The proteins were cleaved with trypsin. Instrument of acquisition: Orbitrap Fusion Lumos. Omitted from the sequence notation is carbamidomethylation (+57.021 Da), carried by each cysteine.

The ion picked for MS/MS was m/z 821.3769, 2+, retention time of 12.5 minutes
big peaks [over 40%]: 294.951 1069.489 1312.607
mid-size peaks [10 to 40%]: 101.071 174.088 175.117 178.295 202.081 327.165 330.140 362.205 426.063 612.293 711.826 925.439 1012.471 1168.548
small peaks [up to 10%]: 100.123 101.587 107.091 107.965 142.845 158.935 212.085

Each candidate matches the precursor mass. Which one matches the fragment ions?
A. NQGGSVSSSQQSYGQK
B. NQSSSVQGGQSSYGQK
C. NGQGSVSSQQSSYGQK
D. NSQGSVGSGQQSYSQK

Answer: D
Number of matched b and y ions: 2 for A, 2 for B, 2 for C and 9 for D.

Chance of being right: 99%
Labelled peaks: 362.205: y3; 612.293: y5; 925.439: y8; 1012.471: y9; 1069.489: y10; 1168.548: y11; 1312.607: y13; 202.081: b2; 330.140: b3; 711.826: y14-H2O^2; 174.088: a2; 101.071: immonium Q